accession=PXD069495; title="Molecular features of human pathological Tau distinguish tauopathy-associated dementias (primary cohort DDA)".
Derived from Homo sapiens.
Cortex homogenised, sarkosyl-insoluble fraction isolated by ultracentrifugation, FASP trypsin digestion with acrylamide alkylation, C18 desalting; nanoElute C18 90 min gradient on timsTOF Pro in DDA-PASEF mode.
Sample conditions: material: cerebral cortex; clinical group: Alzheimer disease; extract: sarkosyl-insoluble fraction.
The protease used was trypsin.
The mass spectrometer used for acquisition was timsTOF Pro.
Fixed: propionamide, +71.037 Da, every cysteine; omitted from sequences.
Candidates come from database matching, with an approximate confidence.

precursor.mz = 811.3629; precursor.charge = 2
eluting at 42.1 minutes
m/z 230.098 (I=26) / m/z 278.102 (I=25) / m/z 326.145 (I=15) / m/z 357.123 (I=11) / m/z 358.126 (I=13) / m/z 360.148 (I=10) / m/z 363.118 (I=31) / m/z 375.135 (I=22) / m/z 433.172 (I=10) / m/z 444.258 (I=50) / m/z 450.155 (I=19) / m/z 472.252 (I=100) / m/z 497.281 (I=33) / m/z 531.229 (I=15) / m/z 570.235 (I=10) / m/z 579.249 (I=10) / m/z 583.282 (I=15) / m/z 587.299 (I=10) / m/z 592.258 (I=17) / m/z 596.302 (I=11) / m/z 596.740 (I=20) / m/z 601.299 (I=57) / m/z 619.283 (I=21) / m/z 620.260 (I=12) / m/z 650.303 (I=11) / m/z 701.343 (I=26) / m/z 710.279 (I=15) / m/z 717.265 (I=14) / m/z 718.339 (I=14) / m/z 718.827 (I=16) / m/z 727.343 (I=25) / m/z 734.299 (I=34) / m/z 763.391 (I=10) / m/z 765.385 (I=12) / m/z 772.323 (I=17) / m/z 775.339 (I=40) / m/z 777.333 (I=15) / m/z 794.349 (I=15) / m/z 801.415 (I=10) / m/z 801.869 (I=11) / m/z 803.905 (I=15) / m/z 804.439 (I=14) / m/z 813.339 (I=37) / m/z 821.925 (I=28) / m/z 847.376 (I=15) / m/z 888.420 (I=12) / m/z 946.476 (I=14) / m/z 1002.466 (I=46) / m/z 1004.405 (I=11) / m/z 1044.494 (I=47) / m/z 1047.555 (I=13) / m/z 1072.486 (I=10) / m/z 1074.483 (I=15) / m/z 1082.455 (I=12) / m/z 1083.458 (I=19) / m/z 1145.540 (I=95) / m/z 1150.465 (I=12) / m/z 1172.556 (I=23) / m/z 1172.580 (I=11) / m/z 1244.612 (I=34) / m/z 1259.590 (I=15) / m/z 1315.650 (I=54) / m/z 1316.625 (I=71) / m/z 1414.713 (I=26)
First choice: CMGSGLNLCEPNNK
Match confidence: 99%
PTMs: only the fixed ones
Molecular formula: C64H108N20O23S3
Calculated mass: 1620.7058 Da
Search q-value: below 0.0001
Protein match: Serotransferrin (TF, P02787)
Position in protein: 517-530
Organism: Homo sapiens
Termini: one end was not made by the enzyme
Order taken from the database: C1-M2, G5-L6, P11-K14
Assigned peaks:
y4	472.252
y5 +E	601.299
y6 +C	775.339
y7 +L	888.420
y8 +N	1002.466
y10 +GL	1172.580
y11 +S	1259.590
y12 +G	1316.625
b3 +CMG	363.118
b4 +S	450.155
b6 +GL	620.260
b7 +N	734.299
b8 +L	847.376
b10 +CE	1150.465
y5-H2O	583.282
y12-NH3^2+	650.303
b7-NH3	717.265
b9-NH3	1004.405
a2	278.102
a6	592.258
int PNN	326.145